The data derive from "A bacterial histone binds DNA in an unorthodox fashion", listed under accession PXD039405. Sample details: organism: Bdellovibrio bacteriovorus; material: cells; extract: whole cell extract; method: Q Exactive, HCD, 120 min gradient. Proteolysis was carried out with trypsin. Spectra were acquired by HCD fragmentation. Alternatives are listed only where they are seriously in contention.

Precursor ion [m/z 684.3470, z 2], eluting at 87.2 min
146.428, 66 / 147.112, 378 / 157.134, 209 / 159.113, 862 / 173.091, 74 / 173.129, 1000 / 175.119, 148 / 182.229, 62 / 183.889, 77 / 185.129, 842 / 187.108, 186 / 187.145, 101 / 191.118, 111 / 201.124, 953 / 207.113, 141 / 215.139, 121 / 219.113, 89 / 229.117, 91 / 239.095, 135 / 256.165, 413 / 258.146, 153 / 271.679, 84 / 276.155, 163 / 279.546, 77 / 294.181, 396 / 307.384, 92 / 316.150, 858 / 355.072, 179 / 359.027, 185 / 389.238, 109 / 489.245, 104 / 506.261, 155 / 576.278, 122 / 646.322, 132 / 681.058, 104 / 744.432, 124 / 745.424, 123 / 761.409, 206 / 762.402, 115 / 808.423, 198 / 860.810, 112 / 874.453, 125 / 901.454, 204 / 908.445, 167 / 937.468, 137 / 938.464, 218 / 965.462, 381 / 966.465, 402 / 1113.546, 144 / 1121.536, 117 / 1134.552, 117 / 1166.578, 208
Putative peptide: LAAFGM[Oxidation]SGEVIEK (99%)
Modified residues: oxidation on M6
Calculated mass: 1366.6803 Da
Explained intensity: 28%
From protein: Nitrogen fixation protein NifA (B9G79_17515, A0A1Z3NCQ1)
Species: Bdellovibrio bacteriovorus
Stretches of unproven order: L1-A2, S7-V10
Fragment annotation:
146.428, 66 ? / 147.112, 378 y1 / 157.134, 209 a2 / 159.113, 862 ? / 173.091, 74 ? / 173.129, 1000 ? / 175.119, 148 ? / 182.229, 62 ? / 183.889, 77 ? / 185.129, 842 b2 / 187.108, 186 ? / 187.145, 101 ? / 191.118, 111 ? / 201.124, 953 ? / 207.113, 141 ? / 215.139, 121 ? / 219.113, 89 ? / 229.117, 91 ? / 239.095, 135 ? / 256.165, 413 b3 / 258.146, 153 y2-H2O / 271.679, 84 ? / 276.155, 163 y2 / 279.546, 77 ? / 294.181, 396 ? / 307.384, 92 ? / 316.150, 858 ? / 355.072, 179 ? / 359.027, 185 ? / 389.238, 109 y3 / 489.245, 104 ? / 506.261, 155 ? / 576.278, 122 ? / 646.322, 132 ? / 681.058, 104 ? / 744.432, 124 ? / 745.424, 123 ? / 761.409, 206 y7 / 762.402, 115 ? / 808.423, 198 ? / 860.810, 112 ? / 874.453, 125 ? / 901.454, 204 ? / 908.445, 167 y8 / 937.468, 137 ? / 938.464, 218 ? / 965.462, 381 y9 / 966.465, 402 y9 isotope / 1113.546, 144 ? / 1121.536, 117 ? / 1134.552, 117 ? / 1166.578, 208 ?